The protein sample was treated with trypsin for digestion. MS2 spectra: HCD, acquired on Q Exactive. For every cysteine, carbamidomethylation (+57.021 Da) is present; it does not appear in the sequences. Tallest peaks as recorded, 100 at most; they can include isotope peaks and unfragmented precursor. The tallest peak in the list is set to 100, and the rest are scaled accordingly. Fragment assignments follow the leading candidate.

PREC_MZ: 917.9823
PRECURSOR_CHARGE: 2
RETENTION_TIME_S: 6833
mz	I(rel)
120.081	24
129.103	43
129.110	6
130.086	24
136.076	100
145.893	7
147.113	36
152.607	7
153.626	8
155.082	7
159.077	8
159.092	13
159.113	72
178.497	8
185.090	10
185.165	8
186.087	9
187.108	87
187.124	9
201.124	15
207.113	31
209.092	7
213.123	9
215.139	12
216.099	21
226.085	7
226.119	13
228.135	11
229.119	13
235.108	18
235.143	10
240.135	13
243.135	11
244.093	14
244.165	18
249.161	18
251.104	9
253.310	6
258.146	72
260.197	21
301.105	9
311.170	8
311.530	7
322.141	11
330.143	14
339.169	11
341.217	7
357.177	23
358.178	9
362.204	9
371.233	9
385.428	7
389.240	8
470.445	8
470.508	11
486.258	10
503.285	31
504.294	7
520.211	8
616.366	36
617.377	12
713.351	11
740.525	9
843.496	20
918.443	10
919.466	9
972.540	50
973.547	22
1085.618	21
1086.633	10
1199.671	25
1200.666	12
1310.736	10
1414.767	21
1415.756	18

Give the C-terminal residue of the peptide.
Lysine, symbol K.

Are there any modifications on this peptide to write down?
No modifications to list.

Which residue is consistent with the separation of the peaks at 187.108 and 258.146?
For a gap of 71.038, the match is alanine (A), with residue mass 71.037.

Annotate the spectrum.
136.076 → imm(Y)
187.108 → b2+
258.146 → b3+
159.113 → a2+
972.540 → y8+
129.103 → y1-H2O+
616.366 → y5+
147.113 → y1+
503.285 → y4+
207.113 → AY-CO internal
1199.671 → y10+
130.086 → y1-NH3+
357.177 → NIE internal
973.547 → y8+ 13C
216.099 → SQ internal
1085.618 → y9+
1414.767 → y12+
260.197 → y2+
843.496 → y7+
235.108 → AY internal
330.143 → SQN internal
244.093 → EN internal
240.135 → b3-H2O+
1200.666 → y10+ 13C
215.139 → IE-CO internal
322.141 → AYS internal
243.135 → IE internal
228.135 → NI internal
339.169 → NIE-H2O internal
486.258 → y4-NH3+
251.104 → YS internal
358.178 → NIE internal 13C
371.233 → y3-H2O+
389.240 → y3+
341.217 → NIL internal
226.085 → EN-H2O internal

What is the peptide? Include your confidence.
SVAYSQNIENILNEIK (very strong)

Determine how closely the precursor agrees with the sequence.
The mass error is +1.5 ppm, as the calculated m/z is 917.9809.